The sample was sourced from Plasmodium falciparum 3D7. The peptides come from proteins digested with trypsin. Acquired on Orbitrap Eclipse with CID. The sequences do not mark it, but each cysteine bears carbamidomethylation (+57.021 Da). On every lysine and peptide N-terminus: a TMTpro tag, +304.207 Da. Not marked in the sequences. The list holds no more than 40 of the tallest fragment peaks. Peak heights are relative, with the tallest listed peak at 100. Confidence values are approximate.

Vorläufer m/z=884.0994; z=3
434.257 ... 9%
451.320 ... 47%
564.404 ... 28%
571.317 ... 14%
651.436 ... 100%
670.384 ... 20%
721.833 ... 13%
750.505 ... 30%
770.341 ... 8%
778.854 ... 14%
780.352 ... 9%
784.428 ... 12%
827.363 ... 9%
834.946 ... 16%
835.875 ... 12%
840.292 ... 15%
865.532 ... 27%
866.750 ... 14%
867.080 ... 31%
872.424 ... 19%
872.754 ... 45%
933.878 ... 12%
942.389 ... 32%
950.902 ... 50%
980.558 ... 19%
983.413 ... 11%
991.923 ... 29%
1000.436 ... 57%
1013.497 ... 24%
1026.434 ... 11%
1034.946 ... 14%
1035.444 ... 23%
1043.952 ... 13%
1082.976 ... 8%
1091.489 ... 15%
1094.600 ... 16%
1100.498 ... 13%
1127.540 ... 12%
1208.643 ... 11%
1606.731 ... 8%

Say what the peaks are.
451.320: y1
564.404: y2
651.436: y3
750.505: y4
865.532: y5
980.558: y6
1094.600: y7
1208.643: y8
434.257: b1
571.317: b2
670.384: b3
784.428: b4
1013.497: b6
1127.540: b7
721.833: b10++
778.854: b11++
835.875: b12++
950.902: b14++
1000.436: b15++
1043.952: b16++
1100.498: b17++
770.341: b11-NH3++
827.363: b12-NH3++
942.389: b14-NH3++
991.923: b15-NH3++
1034.946: b16-H2O++
1035.444: b16-NH3++
1091.489: b17-H2O++

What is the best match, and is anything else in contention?
EHVNNDNSNNNNDDVSLK
Estimated probability: 0.99
Not ruled out: none in contention

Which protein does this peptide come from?
Translation initiation factor SUI1, putative (PF3D7_0813600, Q8IAX2), residues 97 to 114.

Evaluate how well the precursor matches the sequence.
The mass error is -4.2 ppm, as the calculated m/z is 884.1031.